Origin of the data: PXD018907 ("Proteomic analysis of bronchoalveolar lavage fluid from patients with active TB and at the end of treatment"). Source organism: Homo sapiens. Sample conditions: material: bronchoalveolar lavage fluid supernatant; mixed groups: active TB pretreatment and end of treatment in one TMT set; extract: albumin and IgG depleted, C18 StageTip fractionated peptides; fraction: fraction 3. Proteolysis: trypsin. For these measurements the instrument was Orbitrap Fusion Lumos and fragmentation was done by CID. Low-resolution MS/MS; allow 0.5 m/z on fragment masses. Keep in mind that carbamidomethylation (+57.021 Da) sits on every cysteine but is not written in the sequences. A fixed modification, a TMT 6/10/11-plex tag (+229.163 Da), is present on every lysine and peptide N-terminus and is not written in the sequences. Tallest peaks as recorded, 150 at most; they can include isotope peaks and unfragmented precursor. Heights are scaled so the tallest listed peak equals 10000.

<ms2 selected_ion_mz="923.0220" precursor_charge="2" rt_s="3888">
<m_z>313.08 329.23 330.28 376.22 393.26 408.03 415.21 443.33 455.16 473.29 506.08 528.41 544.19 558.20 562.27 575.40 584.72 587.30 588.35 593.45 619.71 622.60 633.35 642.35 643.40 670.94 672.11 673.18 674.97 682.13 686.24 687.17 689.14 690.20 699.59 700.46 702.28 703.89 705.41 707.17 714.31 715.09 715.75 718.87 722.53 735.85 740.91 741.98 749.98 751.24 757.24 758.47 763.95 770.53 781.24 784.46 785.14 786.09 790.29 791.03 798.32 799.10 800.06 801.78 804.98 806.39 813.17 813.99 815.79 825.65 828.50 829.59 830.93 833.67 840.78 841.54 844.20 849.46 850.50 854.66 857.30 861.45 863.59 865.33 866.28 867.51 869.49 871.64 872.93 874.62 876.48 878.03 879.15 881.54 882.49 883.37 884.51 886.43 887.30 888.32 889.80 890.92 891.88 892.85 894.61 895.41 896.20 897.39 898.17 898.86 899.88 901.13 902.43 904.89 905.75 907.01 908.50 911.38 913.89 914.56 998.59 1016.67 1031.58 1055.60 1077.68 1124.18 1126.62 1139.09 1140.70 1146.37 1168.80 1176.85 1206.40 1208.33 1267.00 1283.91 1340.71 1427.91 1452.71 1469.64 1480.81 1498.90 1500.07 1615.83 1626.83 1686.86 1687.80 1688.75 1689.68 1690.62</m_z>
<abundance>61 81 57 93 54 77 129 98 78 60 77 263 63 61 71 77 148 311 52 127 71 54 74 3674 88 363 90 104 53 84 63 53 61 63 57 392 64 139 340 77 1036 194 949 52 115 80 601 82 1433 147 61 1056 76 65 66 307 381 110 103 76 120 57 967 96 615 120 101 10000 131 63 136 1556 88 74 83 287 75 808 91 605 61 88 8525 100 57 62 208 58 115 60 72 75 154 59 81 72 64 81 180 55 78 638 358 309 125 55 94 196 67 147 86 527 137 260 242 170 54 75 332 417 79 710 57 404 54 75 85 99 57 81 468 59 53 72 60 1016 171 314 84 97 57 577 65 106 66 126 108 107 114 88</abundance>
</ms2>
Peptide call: KIEPELDGSAQVT
ID confidence: confident
Close rivals: none found
Modifications: only the fixed ones; Chemical formula: C75[13C]8H139N17[15N]2O27; Cleavages seen: 11 of 12; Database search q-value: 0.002; Protein: Glucose-6-phosphate isomerase (GPI, P06744); Protein positions: 524-536; Protein's organism: Homo sapiens; Observed mass: 1844.029 Da; Residues whose order the peaks leave open: P4-E5
Ion assignments: 587.30 -> b1, 588.35 -> b1 iso1, 642.35 -> b7²⁺, 670.94 -> b8²⁺, 700.46 -> b2, 714.31 -> b9²⁺, 749.98 -> b10²⁺, 813.99 -> b11²⁺, 829.59 -> b3, 863.59 -> b12²⁺, 1016.67 -> y10, 1055.60 -> b5, 1168.80 -> b6, 1283.91 -> b7, 1427.91 -> b9, 1498.90 -> b10, 1500.07 -> b10 iso1